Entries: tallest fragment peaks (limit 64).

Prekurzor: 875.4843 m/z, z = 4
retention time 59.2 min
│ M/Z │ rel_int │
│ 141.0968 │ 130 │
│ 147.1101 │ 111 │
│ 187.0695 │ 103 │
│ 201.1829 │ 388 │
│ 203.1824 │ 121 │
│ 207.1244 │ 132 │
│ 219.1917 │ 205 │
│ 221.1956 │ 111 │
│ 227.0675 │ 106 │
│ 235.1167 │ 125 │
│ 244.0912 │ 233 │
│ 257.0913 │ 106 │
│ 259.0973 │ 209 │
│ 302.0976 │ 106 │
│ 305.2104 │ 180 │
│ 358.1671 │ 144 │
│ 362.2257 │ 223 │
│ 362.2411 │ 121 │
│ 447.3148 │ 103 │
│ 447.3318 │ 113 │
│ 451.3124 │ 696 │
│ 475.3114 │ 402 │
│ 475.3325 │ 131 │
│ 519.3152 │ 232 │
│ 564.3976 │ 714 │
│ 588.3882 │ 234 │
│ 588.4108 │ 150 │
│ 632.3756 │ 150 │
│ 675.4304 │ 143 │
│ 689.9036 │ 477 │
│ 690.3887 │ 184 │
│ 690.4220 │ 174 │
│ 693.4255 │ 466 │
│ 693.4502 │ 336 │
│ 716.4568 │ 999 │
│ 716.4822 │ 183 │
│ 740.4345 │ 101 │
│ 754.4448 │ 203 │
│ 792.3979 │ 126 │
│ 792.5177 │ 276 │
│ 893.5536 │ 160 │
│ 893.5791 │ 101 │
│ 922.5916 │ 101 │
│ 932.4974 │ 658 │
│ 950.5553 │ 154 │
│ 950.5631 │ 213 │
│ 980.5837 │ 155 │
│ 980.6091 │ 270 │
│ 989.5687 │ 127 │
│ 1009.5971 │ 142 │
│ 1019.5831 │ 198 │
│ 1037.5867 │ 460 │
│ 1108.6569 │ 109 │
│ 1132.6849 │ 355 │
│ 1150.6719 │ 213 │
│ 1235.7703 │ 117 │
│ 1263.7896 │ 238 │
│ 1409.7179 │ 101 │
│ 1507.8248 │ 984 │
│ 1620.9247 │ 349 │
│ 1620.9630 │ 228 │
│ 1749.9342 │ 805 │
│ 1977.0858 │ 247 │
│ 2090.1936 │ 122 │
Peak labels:
| m/z | ion |
|---|---|
| 187.0695 | internal GE |
| 207.1244 | internal PH-CO |
| 235.1167 | internal PH |
| 244.0912 | internal EN |
| 302.0976 | internal GED |
| 305.2104 | cleaved tag |
| 362.2411 | b1 |
| 447.3148 | a2 |
| 451.3124 | y1 |
| 475.3114 | b2 |
| 519.3152 | b7^2 |
| 564.3976 | y2 |
| 588.4108 | b3 |
| 632.3756 | b9^2 |
| 675.4304 | y3-H2O |
| 689.9036 | b10^2 |
| 693.4502 | y3 |
| 716.4568 | b4 |
| 792.5177 | y4 |
| 893.5536 | y5 |
| 932.4974 | b14^2 |
| 950.5631 | b6 |
| 980.5837 | y6 |
| 1009.5971 | a7 |
| 1019.5831 | b7-H2O |
| 1037.5867 | b7 |
| 1108.6569 | y7 |
| 1132.6849 | b8-H2O |
| 1150.6719 | b8 |
| 1235.7703 | a9 |
| 1263.7896 | b9 |
| 1409.7179 | y10 |
| 1507.8248 | b11 |
| 1620.9247 | b12 |
| 1749.9342 | b13 |
| 1977.0858 | b15 |
| 2090.1936 | b16 |
Likeliest peptide: (itraq8)-GILQPHSLIDELENILGEDQSTVELK(itraq8)
Est. probability: 99%
Modified residues: an iTRAQ 8-plex tag on the N-terminus and an iTRAQ 8-plex tag on K26 | Chemical formula: C140[13C]14H256N38[15N]2O51 | Monoisotopic mass: 3497.9079 Da | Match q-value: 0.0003 | Precursor neutral mass: 3497.908 Da | Order not fixed by the main ion series: P5-H6, G17-D19

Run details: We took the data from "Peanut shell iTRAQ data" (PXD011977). Sample: Arachis hypogaea. Recorded for this sample: run type: fraction series; material: shell; extract: high-pH reversed-phase peptide fraction; itraq channels: mixed treatment conditions. The digestion used trypsin. MS/MS acquired on TripleTOF 5600.